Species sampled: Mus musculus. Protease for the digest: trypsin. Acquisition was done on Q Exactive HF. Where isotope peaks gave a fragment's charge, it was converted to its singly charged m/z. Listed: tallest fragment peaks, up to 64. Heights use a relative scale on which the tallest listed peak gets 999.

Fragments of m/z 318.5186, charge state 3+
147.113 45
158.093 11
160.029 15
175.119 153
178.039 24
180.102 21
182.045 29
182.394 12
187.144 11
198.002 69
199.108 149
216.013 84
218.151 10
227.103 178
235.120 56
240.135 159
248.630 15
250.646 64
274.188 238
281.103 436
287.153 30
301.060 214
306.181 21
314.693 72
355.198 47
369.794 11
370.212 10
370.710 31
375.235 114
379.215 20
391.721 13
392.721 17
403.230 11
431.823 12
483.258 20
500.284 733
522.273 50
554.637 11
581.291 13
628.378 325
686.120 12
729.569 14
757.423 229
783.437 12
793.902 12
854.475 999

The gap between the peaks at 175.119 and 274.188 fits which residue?
Gap 99.069: valine (V), residue mass 99.068.

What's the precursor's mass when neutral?
The expression (m/z − 1.00728) × 3 evaluates to 952.534 Da.

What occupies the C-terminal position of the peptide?
Arginine (R).

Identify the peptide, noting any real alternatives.
VPEKPEVR - 0.99

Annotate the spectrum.
y1+ = 175.119; y2+ = 274.188; y3+ = 403.230; y4+ = 500.284; y4++ = 250.646; y5+ = 628.378; y5++ = 314.693; y6+ = 757.423; y6++ = 379.215; y7+ = 854.475; y1-NH3+ = 158.093; y4-NH3+ = 483.258; y5-NH3++ = 306.181; y6-H2O++ = 370.212; int PE-CO = 199.108; int PE = 227.103; int PEK = 355.198; int PEKPE = 581.291

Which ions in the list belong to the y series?
y1, y2, y3, y4, y5, y6 and y7.

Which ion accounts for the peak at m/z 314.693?
That's y5++ at m/z 314.693, in other words the last 5 residues (KPEVR), charge 2+.